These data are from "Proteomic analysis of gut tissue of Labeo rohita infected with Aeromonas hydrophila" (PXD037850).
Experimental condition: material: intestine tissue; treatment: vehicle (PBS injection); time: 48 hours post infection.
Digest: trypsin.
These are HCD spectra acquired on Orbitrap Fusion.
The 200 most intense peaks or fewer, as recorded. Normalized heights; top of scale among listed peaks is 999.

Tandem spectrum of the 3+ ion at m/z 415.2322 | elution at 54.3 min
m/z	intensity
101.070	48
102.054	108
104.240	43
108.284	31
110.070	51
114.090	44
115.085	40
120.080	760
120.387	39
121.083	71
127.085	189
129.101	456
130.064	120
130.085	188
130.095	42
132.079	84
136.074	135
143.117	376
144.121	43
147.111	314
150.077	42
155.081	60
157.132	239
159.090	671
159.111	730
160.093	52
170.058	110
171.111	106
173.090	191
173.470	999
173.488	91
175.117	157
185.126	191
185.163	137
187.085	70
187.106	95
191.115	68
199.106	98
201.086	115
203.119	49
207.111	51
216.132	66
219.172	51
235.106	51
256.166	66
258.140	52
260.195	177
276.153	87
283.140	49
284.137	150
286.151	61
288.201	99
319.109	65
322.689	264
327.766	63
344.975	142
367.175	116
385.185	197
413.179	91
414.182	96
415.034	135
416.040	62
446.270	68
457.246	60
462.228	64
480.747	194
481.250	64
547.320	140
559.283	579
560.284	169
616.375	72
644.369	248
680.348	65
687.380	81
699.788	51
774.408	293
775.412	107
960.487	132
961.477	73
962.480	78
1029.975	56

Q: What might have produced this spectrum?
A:
1. IAVWSKPWEK - confident, 99%

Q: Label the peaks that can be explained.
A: 102.054 is E immonium, 129.101 is y1-H2O, 130.085 is y1-NH3, 147.111 is y1, 157.132 is a2, 159.090 is W immonium, 160.093 is W immonium isotope, 185.126 is b2, 258.140 is y2-H2O, 276.153 is y2, 413.179 is int PWE, 462.228 is y3, 480.747 is y7++, 481.250 is y7++ isotope, 559.283 is y4, 560.284 is y4 isotope, 687.380 is y5, 774.408 is y6, 775.412 is y6 isotope, 960.487 is y7

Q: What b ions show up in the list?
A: b2.

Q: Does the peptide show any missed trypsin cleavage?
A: No missed cleavages.